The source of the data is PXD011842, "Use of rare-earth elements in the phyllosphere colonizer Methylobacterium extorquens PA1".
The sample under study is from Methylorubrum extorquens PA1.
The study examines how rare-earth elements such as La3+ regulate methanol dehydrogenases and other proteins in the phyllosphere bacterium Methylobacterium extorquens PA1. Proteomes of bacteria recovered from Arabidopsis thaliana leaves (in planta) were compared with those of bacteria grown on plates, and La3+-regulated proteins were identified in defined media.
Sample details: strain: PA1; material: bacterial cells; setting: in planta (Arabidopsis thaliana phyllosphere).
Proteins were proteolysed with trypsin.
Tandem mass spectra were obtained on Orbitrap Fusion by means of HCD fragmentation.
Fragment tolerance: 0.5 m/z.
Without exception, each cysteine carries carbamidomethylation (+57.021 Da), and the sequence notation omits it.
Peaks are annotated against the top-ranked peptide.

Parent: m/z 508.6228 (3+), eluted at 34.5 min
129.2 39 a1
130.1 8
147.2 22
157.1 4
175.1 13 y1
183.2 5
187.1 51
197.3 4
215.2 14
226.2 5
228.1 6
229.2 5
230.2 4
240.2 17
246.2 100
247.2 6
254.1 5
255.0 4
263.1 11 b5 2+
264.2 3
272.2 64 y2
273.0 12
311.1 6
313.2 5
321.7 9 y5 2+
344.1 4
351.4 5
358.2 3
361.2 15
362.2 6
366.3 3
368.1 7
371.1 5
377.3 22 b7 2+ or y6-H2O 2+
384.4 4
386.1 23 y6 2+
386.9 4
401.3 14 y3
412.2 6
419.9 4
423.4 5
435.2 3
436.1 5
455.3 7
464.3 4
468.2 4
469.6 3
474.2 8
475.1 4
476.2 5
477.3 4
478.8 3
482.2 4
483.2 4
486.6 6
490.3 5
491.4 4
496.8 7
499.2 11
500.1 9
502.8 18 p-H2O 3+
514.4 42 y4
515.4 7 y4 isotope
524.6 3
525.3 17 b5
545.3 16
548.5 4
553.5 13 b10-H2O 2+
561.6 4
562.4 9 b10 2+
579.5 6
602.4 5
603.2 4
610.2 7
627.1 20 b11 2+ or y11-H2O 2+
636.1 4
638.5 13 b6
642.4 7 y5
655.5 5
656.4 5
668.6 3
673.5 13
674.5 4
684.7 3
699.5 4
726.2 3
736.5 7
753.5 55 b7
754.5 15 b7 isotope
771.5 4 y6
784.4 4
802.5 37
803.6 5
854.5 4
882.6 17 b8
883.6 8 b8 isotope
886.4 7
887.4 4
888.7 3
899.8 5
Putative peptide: RPLSALDEKLEPR
Est. probability: 99%
Modified residues: none
Elemental formula: C66H114N20O21
Intensity explained: 41%
Observed mass: 1522.847 Da
Stretches of unproven order: R1-A5